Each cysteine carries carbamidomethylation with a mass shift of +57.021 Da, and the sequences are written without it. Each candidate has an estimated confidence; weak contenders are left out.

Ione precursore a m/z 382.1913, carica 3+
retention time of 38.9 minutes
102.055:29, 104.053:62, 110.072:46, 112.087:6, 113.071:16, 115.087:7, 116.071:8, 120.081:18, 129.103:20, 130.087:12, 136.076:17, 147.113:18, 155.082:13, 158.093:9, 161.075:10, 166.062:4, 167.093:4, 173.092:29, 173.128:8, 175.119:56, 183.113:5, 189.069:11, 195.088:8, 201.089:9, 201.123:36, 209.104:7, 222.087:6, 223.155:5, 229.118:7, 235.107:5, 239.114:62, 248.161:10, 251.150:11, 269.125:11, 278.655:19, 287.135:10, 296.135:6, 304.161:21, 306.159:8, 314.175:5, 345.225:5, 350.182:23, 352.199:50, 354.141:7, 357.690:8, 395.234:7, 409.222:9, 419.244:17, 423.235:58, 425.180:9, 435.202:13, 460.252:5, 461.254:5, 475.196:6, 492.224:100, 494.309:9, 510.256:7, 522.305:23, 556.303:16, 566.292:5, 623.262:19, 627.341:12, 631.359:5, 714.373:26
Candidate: THIAVMGMER (confidence 99%)
PTMs: none | Molecular formula: C47H81N15O14S2 | Calculated mass: 1143.5529 Da | Matched intensity: 56% | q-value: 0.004 | Precursor neutral mass: 1143.552 Da | Order taken from the database: T1-H2
Explained peaks: 492.224 (y4) | 239.114 (b2) | 104.053 (Imm-M) | 423.235 (b4) | 175.119 (y1) | 352.199 (b3) | 110.072 (Imm-H) | 102.055 (Imm-E) | 522.305 (b5) | 304.161 (y2) | 623.262 (y5) | 435.202 (y3) | 189.069 (MG internal) | 251.150 (HI internal) | 161.075 (MG-CO internal) | 287.135 (y2-NH3) | 158.093 (y1-NH3) | 494.309 (a5) | 475.196 (y4-NH3) | 112.087 (Imm-R-NH3) | 223.155 (HI-CO internal)

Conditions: Digestion enzyme: trypsin. Instrument = Q Exactive HF; fragmentation = HCD.